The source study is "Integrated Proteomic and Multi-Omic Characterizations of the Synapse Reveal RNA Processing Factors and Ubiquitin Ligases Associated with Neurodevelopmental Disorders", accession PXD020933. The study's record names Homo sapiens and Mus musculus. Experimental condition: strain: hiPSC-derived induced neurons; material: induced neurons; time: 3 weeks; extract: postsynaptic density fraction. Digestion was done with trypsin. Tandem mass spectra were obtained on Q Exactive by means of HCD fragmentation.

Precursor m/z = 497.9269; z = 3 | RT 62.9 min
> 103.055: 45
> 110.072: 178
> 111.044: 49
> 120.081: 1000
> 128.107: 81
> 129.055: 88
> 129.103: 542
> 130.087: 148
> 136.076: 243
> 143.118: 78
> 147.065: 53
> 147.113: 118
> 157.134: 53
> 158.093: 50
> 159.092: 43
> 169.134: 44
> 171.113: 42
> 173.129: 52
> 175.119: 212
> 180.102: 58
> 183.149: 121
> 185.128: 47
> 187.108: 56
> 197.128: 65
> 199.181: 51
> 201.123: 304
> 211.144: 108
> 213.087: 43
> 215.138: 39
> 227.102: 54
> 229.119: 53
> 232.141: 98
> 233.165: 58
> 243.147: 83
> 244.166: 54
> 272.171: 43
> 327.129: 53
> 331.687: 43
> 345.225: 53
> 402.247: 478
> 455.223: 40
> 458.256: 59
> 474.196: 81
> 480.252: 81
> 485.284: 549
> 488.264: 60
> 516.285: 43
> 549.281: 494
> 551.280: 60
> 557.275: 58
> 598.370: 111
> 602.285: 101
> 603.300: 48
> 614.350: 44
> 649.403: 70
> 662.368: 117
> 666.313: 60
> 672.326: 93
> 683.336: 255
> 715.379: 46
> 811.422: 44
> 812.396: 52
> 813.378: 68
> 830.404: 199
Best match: DIKPDNFLM[Oxidation]GIGR (prob. 0.99)
Error: +2.5 ppm; Explained intensity: 58%; Bond coverage: 8 of 12; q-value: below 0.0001; Order not shown by the fragments: D1-I2, K3-N6
Fragment ions:
> 103.055: 45 = unknown
> 110.072: 178 = unknown
> 111.044: 49 = unknown
> 120.081: 1000 = Imm-F
> 128.107: 81 = unknown
> 129.055: 88 = unknown
> 129.103: 542 = unknown
> 130.087: 148 = unknown
> 136.076: 243 = unknown
> 143.118: 78 = GI-CO internal
> 147.065: 53 = unknown
> 147.113: 118 = unknown
> 157.134: 53 = unknown
> 158.093: 50 = y1-NH3
> 159.092: 43 = unknown
> 169.134: 44 = unknown
> 171.113: 42 = GI internal
> 173.129: 52 = unknown
> 175.119: 212 = y1
> 180.102: 58 = unknown
> 183.149: 121 = unknown
> 185.128: 47 = unknown
> 187.108: 56 = unknown
> 197.128: 65 = unknown
> 199.181: 51 = unknown
> 201.123: 304 = a2
> 211.144: 108 = unknown
> 213.087: 43 = PD internal
> 215.138: 39 = unknown
> 227.102: 54 = unknown
> 229.119: 53 = b2
> 232.141: 98 = y2
> 233.165: 58 = unknown
> 243.147: 83 = unknown
> 244.166: 54 = unknown
> 272.171: 43 = unknown
> 327.129: 53 = PDN internal
> 331.687: 43 = y6 2+
> 345.225: 53 = y3
> 402.247: 478 = y4
> 455.223: 40 = KPDN internal
> 458.256: 59 = unknown
> 474.196: 81 = PDNF internal
> 480.252: 81 = unknown
> 485.284: 549 = y5-CH4SO
> 488.264: 60 = unknown
> 516.285: 43 = unknown
> 549.281: 494 = y5
> 551.280: 60 = b5-H2O
> 557.275: 58 = unknown
> 598.370: 111 = y6-CH4SO
> 602.285: 101 = unknown
> 603.300: 48 = unknown
> 614.350: 44 = unknown
> 649.403: 70 = unknown
> 662.368: 117 = y6
> 666.313: 60 = b6-NH3
> 672.326: 93 = unknown
> 683.336: 255 = b6
> 715.379: 46 = unknown
> 811.422: 44 = unknown
> 812.396: 52 = b7-H2O
> 813.378: 68 = b7-NH3
> 830.404: 199 = b7